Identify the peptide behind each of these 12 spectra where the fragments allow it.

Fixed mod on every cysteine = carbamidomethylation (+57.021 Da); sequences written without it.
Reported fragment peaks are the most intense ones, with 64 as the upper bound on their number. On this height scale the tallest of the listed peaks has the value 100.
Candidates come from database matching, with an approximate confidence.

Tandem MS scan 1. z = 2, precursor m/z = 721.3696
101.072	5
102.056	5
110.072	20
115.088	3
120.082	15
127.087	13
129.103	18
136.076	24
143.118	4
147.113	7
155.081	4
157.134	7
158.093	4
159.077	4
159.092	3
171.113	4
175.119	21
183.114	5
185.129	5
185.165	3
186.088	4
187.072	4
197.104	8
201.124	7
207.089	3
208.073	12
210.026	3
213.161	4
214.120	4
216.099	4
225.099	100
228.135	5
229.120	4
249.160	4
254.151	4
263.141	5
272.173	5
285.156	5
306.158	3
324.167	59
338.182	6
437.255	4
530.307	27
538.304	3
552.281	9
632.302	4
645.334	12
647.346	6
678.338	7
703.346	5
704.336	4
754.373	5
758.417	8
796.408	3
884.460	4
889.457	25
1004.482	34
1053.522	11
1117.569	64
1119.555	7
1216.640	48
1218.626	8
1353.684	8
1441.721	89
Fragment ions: y1 = 175.119; y5 = 530.307; y6 = 645.334; y7 = 758.417; y8 = 889.457; y9 = 1004.482; y10 = 1117.569; y11 = 1216.640; y12 = 1353.684; b2 = 225.099; b3 = 324.167; b4 = 437.255; b5 = 552.281; b7 = 796.408; y1-NH3 = 158.093; b2-H2O = 207.089; b3-H2O = 306.158; a2 = 197.104; internal AL-CO = 157.134; internal AL = 185.129; internal VI-CO = 185.165; internal NA = 186.088; internal ID-CO = 201.124; internal VI = 213.161; internal ID = 229.120; imm. H = 110.072
Sequence: SHVIDMLDGNALR isolated at M+1
Est. probability: 99%
Alternative assignments: nothing close

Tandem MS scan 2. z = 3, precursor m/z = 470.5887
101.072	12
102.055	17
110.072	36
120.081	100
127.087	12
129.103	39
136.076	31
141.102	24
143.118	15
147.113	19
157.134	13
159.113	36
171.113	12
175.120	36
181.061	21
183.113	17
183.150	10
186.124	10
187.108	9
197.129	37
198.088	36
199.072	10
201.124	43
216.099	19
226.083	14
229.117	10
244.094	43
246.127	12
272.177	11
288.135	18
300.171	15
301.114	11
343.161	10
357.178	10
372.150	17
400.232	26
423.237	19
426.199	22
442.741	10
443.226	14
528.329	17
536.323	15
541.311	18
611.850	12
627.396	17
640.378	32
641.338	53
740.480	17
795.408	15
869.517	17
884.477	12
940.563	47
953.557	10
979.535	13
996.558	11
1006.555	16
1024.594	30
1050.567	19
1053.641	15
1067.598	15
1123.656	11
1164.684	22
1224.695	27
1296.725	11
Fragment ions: y1 = 175.120; y5 = 641.338; y8 = 996.558; y9 = 1067.598; b2 = 244.094; b3 = 343.161; y6-NH3 = 795.408; y8-NH3 = 979.535; y9-NH3 = 1050.567; b2-H2O = 226.083; a2 = 216.099; imm. E = 102.055; imm. H = 110.072
Sequence: NEVAAIK(+43.01)HEISR
Est. probability: 40%
Alternative assignments: nothing close

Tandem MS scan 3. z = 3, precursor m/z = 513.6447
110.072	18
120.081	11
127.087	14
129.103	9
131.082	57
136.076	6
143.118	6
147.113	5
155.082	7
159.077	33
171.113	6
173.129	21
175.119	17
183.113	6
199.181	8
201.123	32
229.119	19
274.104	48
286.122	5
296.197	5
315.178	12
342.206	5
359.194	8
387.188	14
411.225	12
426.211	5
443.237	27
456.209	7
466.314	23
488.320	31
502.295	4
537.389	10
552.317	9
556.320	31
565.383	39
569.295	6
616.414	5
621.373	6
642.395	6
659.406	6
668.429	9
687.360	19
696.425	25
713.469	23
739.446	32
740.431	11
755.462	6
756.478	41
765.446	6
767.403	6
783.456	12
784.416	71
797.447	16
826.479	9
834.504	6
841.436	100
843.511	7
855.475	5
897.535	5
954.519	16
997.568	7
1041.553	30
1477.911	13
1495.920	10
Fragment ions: y1 = 175.119; y4 = 488.320; y6 = 756.478; y7 = 843.511; b4 = 466.314; b5 = 565.383; b6 = 696.425; b7 = 783.456; y5-NH3 = 642.395; y6-NH3 = 739.446; y7-NH3 = 826.479; b7-H2O = 765.446; a5 = 537.389; a6 = 668.429; a7 = 755.462
Sequence: RPLVVMSPK(+43.01)SLLR
Est. probability: 85%
Alternative assignments: nothing close

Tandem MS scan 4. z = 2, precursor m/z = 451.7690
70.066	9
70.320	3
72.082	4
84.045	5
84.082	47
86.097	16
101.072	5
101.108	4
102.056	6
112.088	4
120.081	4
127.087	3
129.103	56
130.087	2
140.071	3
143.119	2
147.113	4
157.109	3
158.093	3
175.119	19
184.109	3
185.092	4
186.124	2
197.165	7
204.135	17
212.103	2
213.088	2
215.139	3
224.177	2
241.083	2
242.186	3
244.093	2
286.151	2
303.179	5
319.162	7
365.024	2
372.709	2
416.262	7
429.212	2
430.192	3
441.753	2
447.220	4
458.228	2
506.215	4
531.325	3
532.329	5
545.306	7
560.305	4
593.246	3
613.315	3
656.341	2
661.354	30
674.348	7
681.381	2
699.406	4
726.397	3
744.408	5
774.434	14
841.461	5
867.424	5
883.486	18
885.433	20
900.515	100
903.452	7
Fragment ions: y1 = 147.113; y2 = 204.135; y3 = 319.162; y4 = 447.220; y5 = 560.305; y6 = 661.354; y7 = 774.434; b2 = 242.186; b6 = 699.406; y1-H2O = 129.103; y1-NH3 = 130.087; y2-H2O = 186.124; y4-H2O = 429.212; y4-NH3 = 430.192; b2-H2O = 224.177; a1 = 101.108; internal TLQN(+0.98) = 458.228; imm. Q-NH3 = 84.045; imm. K-NH3 = 84.082; imm. L/I = 86.097; imm. Q = 101.072
Sequence: KITLQN(+0.98)GK
Est. probability: 99%
Alternative assignments: nothing close

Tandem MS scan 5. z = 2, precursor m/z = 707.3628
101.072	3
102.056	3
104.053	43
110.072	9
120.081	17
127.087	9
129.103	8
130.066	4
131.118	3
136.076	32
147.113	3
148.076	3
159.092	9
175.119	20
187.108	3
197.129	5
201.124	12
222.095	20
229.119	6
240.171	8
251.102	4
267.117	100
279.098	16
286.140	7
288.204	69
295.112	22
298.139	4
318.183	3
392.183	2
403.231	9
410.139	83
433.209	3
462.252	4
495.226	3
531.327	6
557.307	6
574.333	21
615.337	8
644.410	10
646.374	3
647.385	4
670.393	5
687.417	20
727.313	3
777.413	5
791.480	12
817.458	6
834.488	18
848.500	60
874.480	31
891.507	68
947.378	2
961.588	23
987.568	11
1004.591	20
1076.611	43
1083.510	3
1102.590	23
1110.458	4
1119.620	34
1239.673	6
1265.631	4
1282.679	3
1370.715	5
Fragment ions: y1 = 175.119; y2 = 288.204; y3 = 403.231; y4 = 574.333; y5 = 687.417; y6 = 834.488; y7 = 891.507; y8 = 1004.591; y9 = 1119.620; y10 = 1282.679; b2 = 295.112; b3 = 410.139; b6 = 727.313; y4-NH3 = 557.307; y5-NH3 = 670.393; y6-NH3 = 817.458; y7-NH3 = 874.480; y8-NH3 = 987.568; y9-NH3 = 1102.590; a2 = 267.117; internal DL-CO = 201.124; internal DL = 229.119; internal YD-CO = 251.102; internal YD = 279.098; internal DLG = 286.140; internal LGF = 318.183; internal YDL = 392.183; internal DLGF = 433.209; imm. M = 104.053; imm. F = 120.081; imm. Y = 136.076
Sequence: MYDLGFIK(+43.01)DIR
Est. probability: 90%
Alternative assignments: nothing close

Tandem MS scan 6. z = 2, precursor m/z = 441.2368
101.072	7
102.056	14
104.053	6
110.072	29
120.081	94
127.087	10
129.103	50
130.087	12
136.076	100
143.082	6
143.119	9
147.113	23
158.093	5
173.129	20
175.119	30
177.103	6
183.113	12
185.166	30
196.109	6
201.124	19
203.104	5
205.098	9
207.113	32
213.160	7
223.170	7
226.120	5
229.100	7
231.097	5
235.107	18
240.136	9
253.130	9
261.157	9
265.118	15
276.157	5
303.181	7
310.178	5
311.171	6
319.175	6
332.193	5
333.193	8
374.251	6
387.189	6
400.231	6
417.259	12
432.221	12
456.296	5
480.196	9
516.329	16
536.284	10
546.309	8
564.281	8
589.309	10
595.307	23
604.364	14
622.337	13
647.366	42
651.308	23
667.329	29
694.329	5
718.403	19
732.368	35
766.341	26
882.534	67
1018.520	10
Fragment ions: y1 = 175.119; y3 = 417.259; y4 = 516.329; y5 = 647.366; y6 = 718.403; b2 = 235.107; y1-NH3 = 158.093; y3-NH3 = 400.231; a2 = 207.113; imm. M = 104.053; imm. Y = 136.076
Sequence: YAMVK(+43.01)AR
Est. probability: 90%
Alternative assignments: nothing close

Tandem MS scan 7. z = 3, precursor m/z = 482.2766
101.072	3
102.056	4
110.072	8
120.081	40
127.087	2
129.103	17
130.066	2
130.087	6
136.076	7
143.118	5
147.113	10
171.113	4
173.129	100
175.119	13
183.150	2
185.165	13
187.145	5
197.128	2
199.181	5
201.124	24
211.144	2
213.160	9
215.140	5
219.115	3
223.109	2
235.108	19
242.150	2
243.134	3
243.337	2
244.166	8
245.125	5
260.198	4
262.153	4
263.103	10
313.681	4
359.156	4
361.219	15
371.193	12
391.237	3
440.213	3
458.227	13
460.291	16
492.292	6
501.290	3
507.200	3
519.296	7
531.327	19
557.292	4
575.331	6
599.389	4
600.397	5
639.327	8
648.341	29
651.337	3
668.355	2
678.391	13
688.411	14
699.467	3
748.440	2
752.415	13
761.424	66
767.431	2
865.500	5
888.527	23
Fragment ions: y1 = 175.119; y2 = 262.153; y3 = 361.219; y4 = 460.291; y5 = 531.327; y6 = 678.391; y8 = 888.527; b4 = 458.227; b5 = 557.292; b7 = 767.431; y2-NH3 = 245.125; b4-H2O = 440.213; internal N(+0.98)DK = 359.156; imm. F = 120.081
Sequence: VN(+0.98)DKVPLFAVVSR
Est. probability: 90%
Alternative assignments: nothing close

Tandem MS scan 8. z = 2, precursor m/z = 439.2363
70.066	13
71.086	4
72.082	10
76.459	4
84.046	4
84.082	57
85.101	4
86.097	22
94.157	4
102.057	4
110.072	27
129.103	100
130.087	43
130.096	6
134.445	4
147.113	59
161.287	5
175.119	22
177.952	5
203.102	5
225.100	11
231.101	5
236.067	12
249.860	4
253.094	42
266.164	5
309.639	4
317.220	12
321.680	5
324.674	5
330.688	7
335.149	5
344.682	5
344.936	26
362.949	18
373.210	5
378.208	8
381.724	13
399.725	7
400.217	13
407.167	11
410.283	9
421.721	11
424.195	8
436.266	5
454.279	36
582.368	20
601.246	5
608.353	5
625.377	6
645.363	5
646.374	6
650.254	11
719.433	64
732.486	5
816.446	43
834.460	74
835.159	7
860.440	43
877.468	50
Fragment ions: y1 = 147.113; y3 = 317.220; y4 = 454.279; y5 = 625.377; y6(2+) = 381.724; b2 = 253.094; b3 = 424.195; b5(2+) = 309.639; y1-H2O = 129.103; y1-NH3 = 130.087; y4-H2O = 436.266; y5-NH3 = 608.353; y6-NH3(2+) = 373.210; b3-NH3 = 407.167; b5-NH3 = 601.246; a2 = 225.100; prec = 877.468; imm. K-NH3 = 84.082; imm. L/I = 86.097; imm. H = 110.072
Sequence: DHK(+43.01)HGLK
Est. probability: 90%
Alternative assignments: nothing close

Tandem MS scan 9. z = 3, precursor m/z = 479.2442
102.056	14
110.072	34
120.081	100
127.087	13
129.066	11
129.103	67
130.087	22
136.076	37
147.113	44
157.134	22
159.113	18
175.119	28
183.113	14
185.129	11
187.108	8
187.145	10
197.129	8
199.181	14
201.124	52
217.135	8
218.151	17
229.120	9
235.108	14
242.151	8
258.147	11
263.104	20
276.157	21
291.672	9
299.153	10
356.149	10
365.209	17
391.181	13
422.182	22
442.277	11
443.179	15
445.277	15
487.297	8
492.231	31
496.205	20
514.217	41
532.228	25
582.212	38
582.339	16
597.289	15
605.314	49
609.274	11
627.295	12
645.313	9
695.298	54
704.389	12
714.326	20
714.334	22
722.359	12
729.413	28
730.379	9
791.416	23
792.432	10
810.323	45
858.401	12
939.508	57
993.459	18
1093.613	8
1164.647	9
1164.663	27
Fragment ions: y1 = 147.113; y2 = 276.157; y3 = 391.181; y4 = 492.231; y5 = 605.314; y6 = 704.389; y7 = 791.416; b5 = 532.228; b6 = 645.313; y1-H2O = 129.103; y1-NH3 = 130.087; y2-H2O = 258.147; b4-H2O = 443.179; b5-H2O = 514.217; b6-H2O = 627.295; b7-H2O = 714.334; imm. E = 102.056; imm. H = 110.072
Sequence: HHAS(+27.99)AISVLTDEK
Est. probability: 45%
Alternative assignments: (+27.99)-HHASAISVLTDEK (35%)

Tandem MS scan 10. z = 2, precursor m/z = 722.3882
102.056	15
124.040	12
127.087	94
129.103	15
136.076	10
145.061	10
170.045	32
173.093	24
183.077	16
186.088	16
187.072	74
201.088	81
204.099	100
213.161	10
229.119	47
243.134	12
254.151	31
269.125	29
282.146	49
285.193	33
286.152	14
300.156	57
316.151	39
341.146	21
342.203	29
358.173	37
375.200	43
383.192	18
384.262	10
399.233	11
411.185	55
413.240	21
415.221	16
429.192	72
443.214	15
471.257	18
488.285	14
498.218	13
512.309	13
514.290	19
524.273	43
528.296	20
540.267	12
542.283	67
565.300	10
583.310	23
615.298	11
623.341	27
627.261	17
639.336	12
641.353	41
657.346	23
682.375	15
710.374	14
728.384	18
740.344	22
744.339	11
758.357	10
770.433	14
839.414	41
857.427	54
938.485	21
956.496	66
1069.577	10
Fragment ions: y2 = 204.099; y3 = 375.200; y4 = 488.285; b2 = 201.088; b3 = 300.156; b5 = 542.283; b6 = 641.353; b7 = 728.384; b8 = 857.427; b9 = 956.496; b10 = 1069.577; y2-H2O = 186.088; y2-NH3 = 187.072; y3-NH3 = 358.173; y4-NH3 = 471.257; b2-H2O = 183.077; b3-H2O = 282.146; b4-H2O = 411.185; b5-H2O = 524.273; b6-H2O = 623.341; b7-H2O = 710.374; b8-H2O = 839.414; b9-H2O = 938.485; a1 = 102.056; a2 = 173.093; a5 = 514.290; internal IV = 213.161; internal VE = 229.119; internal EI = 243.134; internal LK(+43.01) = 285.193; internal K(+43.01)N = 286.152; internal VSE = 316.151; internal VEI = 342.203; internal VLK(+43.01) = 384.262; internal LK(+43.01)N = 399.233; internal AVEI = 413.240; internal VSEV = 415.221
Sequence: EAVEIVSEVLK(+43.01)NA
Est. probability: 90%
Alternative assignments: nothing close

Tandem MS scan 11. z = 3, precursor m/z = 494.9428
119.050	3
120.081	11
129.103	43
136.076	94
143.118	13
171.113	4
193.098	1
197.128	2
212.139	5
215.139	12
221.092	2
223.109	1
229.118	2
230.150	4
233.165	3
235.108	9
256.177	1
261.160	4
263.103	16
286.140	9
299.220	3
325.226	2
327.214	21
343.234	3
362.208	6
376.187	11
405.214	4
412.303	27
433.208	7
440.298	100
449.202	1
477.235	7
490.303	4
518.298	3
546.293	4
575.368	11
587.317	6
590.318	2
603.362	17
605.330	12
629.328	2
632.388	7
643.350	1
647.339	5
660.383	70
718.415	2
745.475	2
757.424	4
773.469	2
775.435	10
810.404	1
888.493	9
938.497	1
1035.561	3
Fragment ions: none
Sequence: unidentified

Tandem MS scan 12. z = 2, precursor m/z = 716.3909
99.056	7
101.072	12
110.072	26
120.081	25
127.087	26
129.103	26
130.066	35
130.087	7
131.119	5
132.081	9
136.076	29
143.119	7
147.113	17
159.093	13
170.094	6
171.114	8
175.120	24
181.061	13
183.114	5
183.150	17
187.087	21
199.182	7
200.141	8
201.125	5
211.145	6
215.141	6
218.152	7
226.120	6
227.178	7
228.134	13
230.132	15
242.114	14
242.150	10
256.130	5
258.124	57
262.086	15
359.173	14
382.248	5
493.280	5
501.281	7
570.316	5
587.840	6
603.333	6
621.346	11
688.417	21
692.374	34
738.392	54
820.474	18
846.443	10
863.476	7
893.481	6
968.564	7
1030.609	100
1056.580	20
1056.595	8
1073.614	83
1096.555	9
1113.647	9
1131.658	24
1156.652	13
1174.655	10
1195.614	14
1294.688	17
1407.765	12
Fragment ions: y1 = 147.113; y2 = 218.152; y4 = 493.280; y5 = 621.346; y6 = 692.374; y7 = 863.476; y9 = 1073.614; y10 = 1174.655; y10(2+) = 587.840; b2 = 258.124; b3 = 359.173; y1-H2O = 129.103; y1-NH3 = 130.087; y2-H2O = 200.141; y2-NH3 = 201.125; y7-NH3 = 846.443; y9-NH3 = 1056.580; y10-H2O = 1156.652; a2 = 230.132; internal PLK(+43.01) = 382.248; imm. Q = 101.072; imm. F = 120.081; imm. W = 159.093
Sequence: AWTPLK(+43.01)AQQFAK
Est. probability: 90%
Alternative assignments: nothing close

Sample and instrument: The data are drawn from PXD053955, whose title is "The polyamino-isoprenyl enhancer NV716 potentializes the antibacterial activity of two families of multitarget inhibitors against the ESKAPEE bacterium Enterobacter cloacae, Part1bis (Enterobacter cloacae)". The sample material stems from Enterobacter cloacae. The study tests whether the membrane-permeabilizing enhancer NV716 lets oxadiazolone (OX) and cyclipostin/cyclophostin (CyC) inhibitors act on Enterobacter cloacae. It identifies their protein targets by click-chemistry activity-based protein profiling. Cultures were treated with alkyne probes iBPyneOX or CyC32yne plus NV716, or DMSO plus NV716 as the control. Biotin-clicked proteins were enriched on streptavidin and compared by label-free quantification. Digestion of the proteins employed trypsin. The data come from Q Exactive Plus. The software merged each recognised isotope cluster into one peak at charge 1.